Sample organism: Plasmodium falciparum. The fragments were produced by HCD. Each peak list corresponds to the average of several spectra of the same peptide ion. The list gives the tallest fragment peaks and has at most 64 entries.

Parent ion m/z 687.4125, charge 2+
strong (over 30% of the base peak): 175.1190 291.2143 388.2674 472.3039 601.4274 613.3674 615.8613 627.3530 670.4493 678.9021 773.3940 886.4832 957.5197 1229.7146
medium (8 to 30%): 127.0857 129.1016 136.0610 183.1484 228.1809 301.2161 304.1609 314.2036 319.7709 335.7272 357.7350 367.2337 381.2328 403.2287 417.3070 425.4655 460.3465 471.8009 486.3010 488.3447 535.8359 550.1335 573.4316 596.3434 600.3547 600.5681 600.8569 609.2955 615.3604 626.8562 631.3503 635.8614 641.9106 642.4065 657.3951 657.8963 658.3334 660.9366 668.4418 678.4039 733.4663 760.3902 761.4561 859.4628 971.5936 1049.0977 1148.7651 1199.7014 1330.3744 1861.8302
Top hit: [iTRAQ4plex]-K[iTRAQ4plex]ALC[Carbamidomethyl]PIVER (confident, 99%)
Modified residues: an iTRAQ 4-plex tag on the N-terminus, an iTRAQ 4-plex tag on K1 and carbamidomethylation on C4
Elemental formula: C55[13C]6H108N16[15N]2O15S
Bonds covered: 7 of 8
Interpreted peaks: {"y1": 175.1190, "y2": 304.1609, "b4++": 381.2328, "y3": 403.2287, "b1": 417.3070, "a2": 460.3465, "b6++": 486.3010, "b2": 488.3447, "b7++": 535.8359, "a3": 573.4316, "y5-NH3": 596.3434, "b8++": 600.3547, "b3": 601.4274, "y5": 613.3674, "prec-H2O++": 678.4039, "prec-NH3++": 678.9021, "a4": 733.4663, "b4": 761.4561, "y6": 773.3940, "y7": 886.4832, "y8": 957.5197, "b6": 971.5936, "b8": 1199.7014}